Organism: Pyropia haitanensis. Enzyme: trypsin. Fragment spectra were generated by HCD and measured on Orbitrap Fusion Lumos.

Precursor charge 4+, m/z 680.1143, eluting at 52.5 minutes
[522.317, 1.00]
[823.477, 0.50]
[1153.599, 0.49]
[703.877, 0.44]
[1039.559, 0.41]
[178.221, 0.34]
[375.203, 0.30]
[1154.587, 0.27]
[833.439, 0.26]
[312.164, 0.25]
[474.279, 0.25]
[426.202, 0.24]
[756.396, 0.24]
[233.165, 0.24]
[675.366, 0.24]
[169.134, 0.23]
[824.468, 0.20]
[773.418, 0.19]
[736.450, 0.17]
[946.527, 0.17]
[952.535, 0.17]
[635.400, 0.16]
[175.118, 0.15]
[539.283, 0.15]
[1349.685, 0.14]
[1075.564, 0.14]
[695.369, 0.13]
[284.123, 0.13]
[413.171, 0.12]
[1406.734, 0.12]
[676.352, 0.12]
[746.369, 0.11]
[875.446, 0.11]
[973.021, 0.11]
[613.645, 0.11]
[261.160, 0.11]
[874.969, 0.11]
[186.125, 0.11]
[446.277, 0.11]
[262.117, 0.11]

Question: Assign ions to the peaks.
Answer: y1 = 175.12; a2 = 233.17; b2 = 261.16; internal GEP = 284.12; b3 = 375.20; internal PVDN = 426.20; a4 = 446.28; b4 = 474.28; y4 = 522.32; internal PVDNL = 539.28; y5 = 635.40; y12^2 = 675.37; y13-NH3^2 = 695.37; y13^2 = 703.88; y6 = 736.45; b7-NH3 = 756.40; b7 = 773.42; y7 = 823.48; y8 = 952.54; y18^2 = 973.02; y9 = 1039.56; y10 = 1153.60; y13 = 1406.73

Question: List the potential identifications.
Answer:
#1 IFNVLGEPVDNLGPVNSESTLPIHR (confidence 0.99)

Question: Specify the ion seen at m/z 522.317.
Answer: Assignment for m/z 522.317: y4, i.e. the last 4 residues (PIHR), charge 1+.